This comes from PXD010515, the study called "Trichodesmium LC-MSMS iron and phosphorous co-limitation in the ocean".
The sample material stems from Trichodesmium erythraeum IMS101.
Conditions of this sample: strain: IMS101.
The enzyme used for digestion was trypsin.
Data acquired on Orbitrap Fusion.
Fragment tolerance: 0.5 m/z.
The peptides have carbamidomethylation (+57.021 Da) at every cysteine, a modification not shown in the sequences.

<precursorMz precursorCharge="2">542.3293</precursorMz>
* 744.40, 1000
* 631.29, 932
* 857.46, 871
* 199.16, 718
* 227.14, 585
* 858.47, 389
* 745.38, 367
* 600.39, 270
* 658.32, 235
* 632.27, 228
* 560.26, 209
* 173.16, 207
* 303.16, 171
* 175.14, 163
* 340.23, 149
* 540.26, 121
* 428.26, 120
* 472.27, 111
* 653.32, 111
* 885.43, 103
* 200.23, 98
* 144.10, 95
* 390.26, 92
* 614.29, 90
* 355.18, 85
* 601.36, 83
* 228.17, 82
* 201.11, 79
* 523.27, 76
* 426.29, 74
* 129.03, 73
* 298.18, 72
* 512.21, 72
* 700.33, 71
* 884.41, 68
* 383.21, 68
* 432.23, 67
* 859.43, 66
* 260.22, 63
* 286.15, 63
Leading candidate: LLIIAQEQR, secure
Modifications: none | Elemental formula: C48H86N14O14 | Cleavages seen: 7 of 8 | Protein match: Peptide chain release factor 2 (Tery_2120, Q113G9) | Measured neutral mass: 1082.644 Da
Explained peaks: y6 (744.40), y5 (631.29), y7 (857.46), a2 (199.16), b2 (227.14), y7 M+1 (858.47), y6 M+1 (745.38), y5 M+1 (632.27), y4 (560.26), y2 (303.16), y1 (175.14), b3 (340.23), y5-NH3 (614.29), y3 (432.23), y2-NH3 (286.15)